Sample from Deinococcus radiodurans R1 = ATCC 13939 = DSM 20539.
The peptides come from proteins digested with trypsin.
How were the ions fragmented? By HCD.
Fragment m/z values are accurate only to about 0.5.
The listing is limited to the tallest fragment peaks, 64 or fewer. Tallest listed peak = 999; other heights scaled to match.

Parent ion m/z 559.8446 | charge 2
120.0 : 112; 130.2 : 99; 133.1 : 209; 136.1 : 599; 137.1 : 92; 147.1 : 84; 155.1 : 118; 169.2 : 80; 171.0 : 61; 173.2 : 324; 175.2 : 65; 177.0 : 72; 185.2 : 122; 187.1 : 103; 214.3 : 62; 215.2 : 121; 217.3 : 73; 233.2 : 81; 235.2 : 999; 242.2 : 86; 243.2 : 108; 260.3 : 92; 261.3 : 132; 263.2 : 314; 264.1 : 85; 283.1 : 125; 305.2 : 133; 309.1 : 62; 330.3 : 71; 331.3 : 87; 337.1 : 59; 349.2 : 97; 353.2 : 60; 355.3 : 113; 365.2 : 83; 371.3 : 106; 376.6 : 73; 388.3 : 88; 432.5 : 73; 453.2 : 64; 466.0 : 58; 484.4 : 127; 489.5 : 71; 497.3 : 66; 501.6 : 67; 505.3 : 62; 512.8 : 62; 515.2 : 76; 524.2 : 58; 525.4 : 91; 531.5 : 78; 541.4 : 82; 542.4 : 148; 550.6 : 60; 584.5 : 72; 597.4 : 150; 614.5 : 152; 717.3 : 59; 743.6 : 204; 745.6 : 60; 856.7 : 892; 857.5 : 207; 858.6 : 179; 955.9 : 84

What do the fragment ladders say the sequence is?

The precursor sits at m/z 559.8446 with charge 2+, so the neutral mass is 1117.675 Da.

The y series is read from the C-terminus and starts from water plus a proton (19.018):
y1 147.1: +128.1 = K/Q
y2 260.3: +113.2 = L/I
y(n) 614.5: +354.2 = unidentified residues
y(n) 743.6: +129.1 = E
y(n) 856.7: +113.1 = L/I
y(n) 955.9: +99.2 = V
Final y -> MH+: 162.8 = Y

b ladder from the N-terminus, baseline proton = 1.007:
b2 263.2: +262.2 = a gap consistent with D + F, or D + M(+15.99), or M + M, or V + Y
b4 505.3: +242.1 = a gap consistent with E + L/I, or K/Q + N

So far the sequence reads YVLE[gap 354.2]L(K/Q), with masses in place of the unread parts. L is written for L/I.

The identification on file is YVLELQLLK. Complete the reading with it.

- LQL: calculated 354.227, observed 354.2
Its calculated mass is 1117.675 Da, and the precursor gives 1117.675.

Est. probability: 99%
Explained peaks: 130.2 y1-17; 147.1 y1; 235.2 a2; 242.2 y2-18; 243.2 y2-17; 260.3 y2; 263.2 b2; 355.3 y3-18; 484.4 y4-17; 505.3 b4; 597.4 y5-17; 614.5 y5; 743.6 y6; 856.7 y7; 857.5 y7+i; 955.9 y8